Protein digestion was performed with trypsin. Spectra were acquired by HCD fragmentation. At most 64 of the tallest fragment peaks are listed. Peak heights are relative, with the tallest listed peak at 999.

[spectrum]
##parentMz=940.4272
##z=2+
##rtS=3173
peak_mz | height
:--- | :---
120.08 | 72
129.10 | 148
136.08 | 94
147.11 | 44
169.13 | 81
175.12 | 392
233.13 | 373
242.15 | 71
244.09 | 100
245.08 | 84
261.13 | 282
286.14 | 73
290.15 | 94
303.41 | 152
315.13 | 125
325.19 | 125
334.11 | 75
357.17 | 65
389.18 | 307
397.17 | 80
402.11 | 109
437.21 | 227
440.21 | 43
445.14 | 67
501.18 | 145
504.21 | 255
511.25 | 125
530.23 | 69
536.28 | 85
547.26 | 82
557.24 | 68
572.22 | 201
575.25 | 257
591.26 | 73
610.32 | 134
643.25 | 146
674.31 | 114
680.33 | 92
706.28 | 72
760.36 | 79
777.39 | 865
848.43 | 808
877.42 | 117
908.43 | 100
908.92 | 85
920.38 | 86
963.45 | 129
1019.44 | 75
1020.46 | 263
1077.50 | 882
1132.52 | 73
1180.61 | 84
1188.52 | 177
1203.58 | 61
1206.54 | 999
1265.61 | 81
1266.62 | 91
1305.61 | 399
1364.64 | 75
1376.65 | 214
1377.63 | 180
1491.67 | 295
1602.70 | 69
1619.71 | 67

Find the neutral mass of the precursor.
It is 1878.840 Da, since (m/z − 1.00728) × 2 gives that value.

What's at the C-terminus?
R (arginine).

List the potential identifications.
M(ox)LQDAVEGGDAPGSVFDR
Estimated confidence: firm
Other candidates: none found

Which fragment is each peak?
mz,ion
120.08,Imm-F
175.12,y1
233.13,a2
242.15,internal LQ
244.09,internal QD
261.13,b2
286.14,internal DAV
290.15,y2
315.13,internal QDA
325.19,b3-CH4SO
357.17,internal LQD
389.18,b3
437.21,y3
440.21,b4-CH4SO
504.21,b4
511.25,b5-CH4SO
536.28,y4
547.26,a5
557.24,b5-H2O
575.25,b5
610.32,b6-CH4SO
674.31,b6
680.33,y6
760.36,y7-NH3
777.39,y7
848.43,y8
908.43,precursor-CH4SO++
963.45,y9
1020.46,y10
1077.50,y11
1188.52,y12-H2O
1206.54,y12
1305.61,y13
1376.65,y14
1491.67,y15
1602.70,y16-NH3

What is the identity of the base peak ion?
For m/z 1206.54, the assignment is y12: the last 12 residues (EGGDAPGSVFDR), charge 1+.

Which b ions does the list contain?
b2, b3, b4, b5 and b6.